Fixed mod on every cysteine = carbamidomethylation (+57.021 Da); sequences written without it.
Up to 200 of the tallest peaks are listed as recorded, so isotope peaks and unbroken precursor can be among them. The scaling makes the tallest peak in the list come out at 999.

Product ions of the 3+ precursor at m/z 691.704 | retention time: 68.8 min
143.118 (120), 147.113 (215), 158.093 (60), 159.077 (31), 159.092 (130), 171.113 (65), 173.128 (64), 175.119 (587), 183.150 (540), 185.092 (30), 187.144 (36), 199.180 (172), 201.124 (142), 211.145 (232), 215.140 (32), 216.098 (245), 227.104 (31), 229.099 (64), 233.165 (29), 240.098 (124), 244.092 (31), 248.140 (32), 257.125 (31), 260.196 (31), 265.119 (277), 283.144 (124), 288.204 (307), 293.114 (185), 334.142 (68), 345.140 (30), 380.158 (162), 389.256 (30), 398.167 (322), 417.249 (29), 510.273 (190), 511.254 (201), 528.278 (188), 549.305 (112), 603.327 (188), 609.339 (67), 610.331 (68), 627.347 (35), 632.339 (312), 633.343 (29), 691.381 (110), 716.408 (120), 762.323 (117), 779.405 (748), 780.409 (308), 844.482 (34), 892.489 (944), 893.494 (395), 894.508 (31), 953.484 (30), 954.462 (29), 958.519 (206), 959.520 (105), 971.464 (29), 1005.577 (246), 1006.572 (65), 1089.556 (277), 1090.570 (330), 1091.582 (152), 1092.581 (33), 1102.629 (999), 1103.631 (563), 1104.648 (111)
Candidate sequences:
#1 QQTGLVSQEPILFNETIR (very high, 99%)
PTMs: none
Cleavages seen: 10 of 17
Precursor neutral mass: 2072.090 Da
What each peak is: y9+ 1102.629 | y7+ 892.489 | y6+ 779.405 | y1+ 175.119 | y9+ 13C 1103.631 | PI-CO internal 183.150 | y7+ 13C 893.494 | b4-NH3+ 398.167 | y5+ 632.339 | y6+ 13C 780.409 | y2+ 288.204 | y8+ 1005.577 | SQ internal 216.098 | PI internal 211.145 | b5-NH3+ 511.254 | b5-H2O+ 510.273 | b5+ 528.278 | b2-NH3+ 240.098 | GL-CO internal 143.118 | b6-H2O+ 609.339 | GL internal 171.113 | y8+ 13C 1006.572 | y1-NH3+ 158.093 | TI-CO internal 187.144 | b6+ 627.347 | TI internal 215.140 | NE internal 244.092 | b2+ 257.125 | TG internal 159.077 | EP internal 227.104 | SQE internal 345.140 | b9-NH3+ 954.462 | y5+ 13C 633.343

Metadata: The origin of the sample is Arabidopsis thaliana. Conditions of this sample: strain: Col-0; material: roots; treatment: naphthyl acetic acid; dose: 5 µM; time: 3 days after treatment (17 days growth); medium: 0.3x Murashige and Skoog, 1% sucrose, liquid; extract: anti-GFP co-immunoprecipitation of crosslinked microsomes. The proteins had been digested by trypsin. Acquired on Q Exactive.